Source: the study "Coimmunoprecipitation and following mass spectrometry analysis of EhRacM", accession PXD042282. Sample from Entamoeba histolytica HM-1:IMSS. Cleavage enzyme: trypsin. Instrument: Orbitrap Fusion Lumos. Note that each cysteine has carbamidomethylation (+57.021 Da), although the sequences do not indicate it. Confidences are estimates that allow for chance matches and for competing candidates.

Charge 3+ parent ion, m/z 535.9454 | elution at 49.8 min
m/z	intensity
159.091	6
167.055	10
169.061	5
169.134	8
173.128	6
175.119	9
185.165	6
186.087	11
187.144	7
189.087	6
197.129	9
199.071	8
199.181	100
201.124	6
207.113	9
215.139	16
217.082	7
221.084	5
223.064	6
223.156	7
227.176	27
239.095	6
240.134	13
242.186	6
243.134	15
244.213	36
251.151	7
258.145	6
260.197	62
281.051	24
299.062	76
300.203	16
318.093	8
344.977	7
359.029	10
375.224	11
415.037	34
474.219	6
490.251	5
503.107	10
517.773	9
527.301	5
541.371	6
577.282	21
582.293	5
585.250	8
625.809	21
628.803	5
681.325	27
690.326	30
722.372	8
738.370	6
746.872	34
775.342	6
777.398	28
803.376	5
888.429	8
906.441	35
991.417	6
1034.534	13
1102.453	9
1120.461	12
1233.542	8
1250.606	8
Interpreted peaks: a2 = 199.181, y2 = 260.197, y8 = 906.441, y13²⁺ = 746.872, y12²⁺ = 690.326, y7 = 777.398, b2 = 227.176, y12-H2O²⁺ = 681.325, y11²⁺ = 625.809, y5 = 577.282, int. LE-CO = 215.139, int. LE = 243.134, y9 = 1034.534, int. EK-H2O = 240.134, y3 = 375.224, y9²⁺ = 517.773, y11 = 1250.606, int. SDD = 318.093, int. ES-H2O = 199.071, y8-H2O = 888.429, int. ES = 217.082, int. SL = 201.124, y2-H2O = 242.186, int. ES-CO = 189.087, int. EK = 258.145, int. SL-CO = 173.128, int. ESEK = 474.219, y4 = 490.251, y10²⁺ = 582.293
Top candidate: ILESEKESLSDDLK
Estimated confidence: high
PTMs: none
Calculated mass: 1604.8145 Da
Precursor mass error: -0.1 ppm
Cleavages seen: 11 of 13
Protein: Uncharacterized protein (EHI_025310, C4M318)
Organism: Entamoeba histolytica